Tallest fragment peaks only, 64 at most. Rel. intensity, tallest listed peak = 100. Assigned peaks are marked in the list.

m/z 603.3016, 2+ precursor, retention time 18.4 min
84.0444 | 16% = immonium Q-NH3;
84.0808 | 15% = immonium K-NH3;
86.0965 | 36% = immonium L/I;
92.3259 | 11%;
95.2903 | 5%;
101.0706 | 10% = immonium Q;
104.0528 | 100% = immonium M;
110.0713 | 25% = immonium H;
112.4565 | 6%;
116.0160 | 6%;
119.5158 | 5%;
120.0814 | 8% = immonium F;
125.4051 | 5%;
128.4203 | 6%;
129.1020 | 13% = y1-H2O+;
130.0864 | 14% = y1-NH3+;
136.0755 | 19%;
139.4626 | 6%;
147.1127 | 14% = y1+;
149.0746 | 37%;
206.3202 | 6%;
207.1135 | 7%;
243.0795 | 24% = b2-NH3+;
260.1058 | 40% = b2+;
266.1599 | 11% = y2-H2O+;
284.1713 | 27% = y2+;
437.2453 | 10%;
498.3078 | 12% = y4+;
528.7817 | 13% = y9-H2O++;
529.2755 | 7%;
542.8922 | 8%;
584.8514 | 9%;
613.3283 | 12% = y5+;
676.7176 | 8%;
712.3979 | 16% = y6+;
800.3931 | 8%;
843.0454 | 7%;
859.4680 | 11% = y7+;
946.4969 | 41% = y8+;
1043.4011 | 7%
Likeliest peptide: MQSFVDTLHK
Estimated confidence: secure, 99%
Next best: none
Molecular formula: C53H84N14O16S
Share of listed intensity explained: 71%
Bonds covered: 7 of 9
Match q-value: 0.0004
Measured neutral mass: 1204.589 Da

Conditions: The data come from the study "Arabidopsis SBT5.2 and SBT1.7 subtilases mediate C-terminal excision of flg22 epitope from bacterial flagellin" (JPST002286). Experimental condition: organism: Arabidopsis thaliana; strain: Columbia; material: native 2D gel piece of submerged culture medium; genotype: wild type; medium: B5 liquid medium with 1% sucrose; extract: in-gel Lys-C/trypsin digest. Peptides were produced with trypsin as the protease. The spectra come from Q Exactive, and fragmentation was by HCD.